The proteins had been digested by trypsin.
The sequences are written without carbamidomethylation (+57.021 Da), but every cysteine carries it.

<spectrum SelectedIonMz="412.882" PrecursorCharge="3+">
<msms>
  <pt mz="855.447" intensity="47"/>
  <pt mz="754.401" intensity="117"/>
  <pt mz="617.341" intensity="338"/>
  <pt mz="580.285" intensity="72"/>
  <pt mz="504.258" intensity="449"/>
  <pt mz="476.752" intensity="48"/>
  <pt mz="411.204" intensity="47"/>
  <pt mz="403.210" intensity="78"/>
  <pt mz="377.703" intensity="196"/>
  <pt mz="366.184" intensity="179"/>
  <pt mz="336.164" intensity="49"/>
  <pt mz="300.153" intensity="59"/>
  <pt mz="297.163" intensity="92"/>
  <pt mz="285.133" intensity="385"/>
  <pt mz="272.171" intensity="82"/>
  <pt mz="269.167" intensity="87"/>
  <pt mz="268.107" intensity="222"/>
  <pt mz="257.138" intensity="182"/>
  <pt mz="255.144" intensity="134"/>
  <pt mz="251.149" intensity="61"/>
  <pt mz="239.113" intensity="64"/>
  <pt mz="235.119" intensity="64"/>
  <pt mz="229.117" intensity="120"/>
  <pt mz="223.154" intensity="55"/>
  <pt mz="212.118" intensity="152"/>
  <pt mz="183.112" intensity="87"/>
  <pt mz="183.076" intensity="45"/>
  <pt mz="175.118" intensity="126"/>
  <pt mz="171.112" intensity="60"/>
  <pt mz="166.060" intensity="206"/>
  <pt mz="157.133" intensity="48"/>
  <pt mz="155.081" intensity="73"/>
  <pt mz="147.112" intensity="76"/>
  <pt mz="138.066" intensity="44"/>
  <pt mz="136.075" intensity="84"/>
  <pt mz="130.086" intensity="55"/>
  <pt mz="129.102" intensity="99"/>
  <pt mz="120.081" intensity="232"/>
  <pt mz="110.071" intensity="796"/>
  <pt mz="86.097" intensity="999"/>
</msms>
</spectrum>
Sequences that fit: {"FHPTHLTMPR": "secure"}
Formula: C56H85N17O13S
Bonds covered: 8 of 9
Measured neutral mass: 1235.624 Da
Order not fixed by the main ion series: F1-H2
Peak assignments: [(86.097, "L/I immonium"), (110.071, "H immonium"), (120.081, "F immonium"), (175.118, "y1"), (223.154, "int HL-CO"), (235.119, "int HP"), (239.113, "int TH"), (251.149, "int HL"), (255.144, "y2-NH3"), (257.138, "a2"), (272.171, "y2"), (285.133, "b2"), (336.164, "int HPT"), (377.703, "y6++"), (403.210, "y3"), (476.752, "y8++"), (504.258, "y4"), (617.341, "y5"), (754.401, "y6"), (855.447, "y7")]